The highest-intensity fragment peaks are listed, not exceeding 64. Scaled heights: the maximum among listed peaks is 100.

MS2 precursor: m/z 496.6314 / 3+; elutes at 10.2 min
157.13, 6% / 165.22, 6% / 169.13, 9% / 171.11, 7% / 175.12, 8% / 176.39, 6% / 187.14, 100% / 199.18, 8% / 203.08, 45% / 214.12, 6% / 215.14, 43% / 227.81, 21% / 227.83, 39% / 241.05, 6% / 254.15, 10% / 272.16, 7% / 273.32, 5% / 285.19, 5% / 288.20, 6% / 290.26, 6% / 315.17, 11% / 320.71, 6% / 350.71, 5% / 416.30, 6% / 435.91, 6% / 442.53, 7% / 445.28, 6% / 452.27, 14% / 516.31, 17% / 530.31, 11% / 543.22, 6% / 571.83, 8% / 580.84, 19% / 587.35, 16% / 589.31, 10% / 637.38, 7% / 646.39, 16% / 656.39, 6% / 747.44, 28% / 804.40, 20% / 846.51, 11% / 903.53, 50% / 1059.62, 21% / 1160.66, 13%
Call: TLLTGVGVTTEKLR
Conf.: confident, 99%
Competing matches: none found
Modified residues: none; Elemental formula: C65H118N18O21; Calculated mass: 1486.8719 Da; Residues the ladder does not order: T1-L2, G5-V6, T10-E11
What each peak is:
  175.12 y1
  187.14 a2
  214.12 internal GVG
  215.14 b2
  254.15 internal LTG-H2O
  272.16 internal LTG
  288.20 y2
  315.17 internal TGVG
  416.30 y3
  452.27 y8^2+
  530.31 y10^2+
  571.83 y11-H2O^2+
  580.84 y11^2+
  637.38 y12^2+
  646.39 y5
  747.44 y6
  846.51 y7
  903.53 y8
  1059.62 y10
  1160.66 y11

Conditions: The digesting enzyme was trypsin. Spectra from Orbitrap Exploris 240.